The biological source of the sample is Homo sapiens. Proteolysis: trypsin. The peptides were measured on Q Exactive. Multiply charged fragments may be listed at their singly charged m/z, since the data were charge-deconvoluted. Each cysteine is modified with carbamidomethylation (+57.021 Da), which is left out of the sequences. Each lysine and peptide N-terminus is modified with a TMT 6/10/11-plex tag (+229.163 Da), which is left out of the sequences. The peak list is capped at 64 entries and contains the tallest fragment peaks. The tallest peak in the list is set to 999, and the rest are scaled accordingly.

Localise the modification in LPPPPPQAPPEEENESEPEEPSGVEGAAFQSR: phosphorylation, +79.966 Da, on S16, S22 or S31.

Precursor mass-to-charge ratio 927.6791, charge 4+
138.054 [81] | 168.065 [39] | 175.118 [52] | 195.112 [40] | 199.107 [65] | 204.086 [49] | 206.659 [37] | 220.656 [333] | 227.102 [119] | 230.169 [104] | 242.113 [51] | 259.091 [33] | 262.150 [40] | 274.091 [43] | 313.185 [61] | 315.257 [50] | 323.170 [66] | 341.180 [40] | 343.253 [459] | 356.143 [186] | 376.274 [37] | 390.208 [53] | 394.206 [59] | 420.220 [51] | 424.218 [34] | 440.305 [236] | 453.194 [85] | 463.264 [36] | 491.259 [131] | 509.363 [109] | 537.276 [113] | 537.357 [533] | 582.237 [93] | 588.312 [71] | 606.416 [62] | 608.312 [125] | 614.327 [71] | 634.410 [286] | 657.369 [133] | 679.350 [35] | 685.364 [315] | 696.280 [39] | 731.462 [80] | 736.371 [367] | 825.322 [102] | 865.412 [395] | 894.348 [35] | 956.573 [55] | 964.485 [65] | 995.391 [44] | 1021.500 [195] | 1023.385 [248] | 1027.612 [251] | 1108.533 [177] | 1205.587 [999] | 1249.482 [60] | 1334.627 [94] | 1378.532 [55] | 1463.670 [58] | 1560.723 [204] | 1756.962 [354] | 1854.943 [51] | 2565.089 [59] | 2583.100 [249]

Agreement with y11 at 1108.533, y12 at 1205.587 and y15 at 1560.723 is found for S16 but not for S22. Modification at S16 explains y7 at 736.371, y8 at 865.412 and y12 at 1205.587; modification at S31 does not. The modification sits at S16, so the peptide is LPPPPPQAPPEEENES[+79.9663]EPEEPSGVEGAAFQSR.

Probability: 99%
Peak labels: y12 at 1205.587, b3 at 537.357, b1 at 343.253, y8 at 865.412, y7 at 736.371, b4 at 634.410, b8 at 1027.612, b2 at 440.305, y15 at 1560.723, y10 at 1021.500, PEE internal at 356.143, y11 at 1108.533, PPPQA internal at 491.259, y5 at 608.312, PE internal at 227.102, y4 at 537.276, a3 at 509.363, tag ion at 230.169, y13 at 1334.627, PPEEE internal at 582.237, PPEE internal at 453.194, b5 at 731.462, PPPPQA internal at 588.312, PPPPPQ internal at 614.327, PPQ internal at 323.170, PE-CO internal at 199.107, y9 at 964.485, a4 at 606.416, PPQA internal at 394.206, y14 at 1463.670, b7 at 956.573, y3 at 390.208, y1 at 175.118, PSG internal at 242.113, PPPQ internal at 420.220, a1 at 315.257, y2 at 262.150, PP internal at 195.112, PSGV internal at 341.180, PPEEEN internal at 696.280, y6 at 679.350, EE internal at 259.091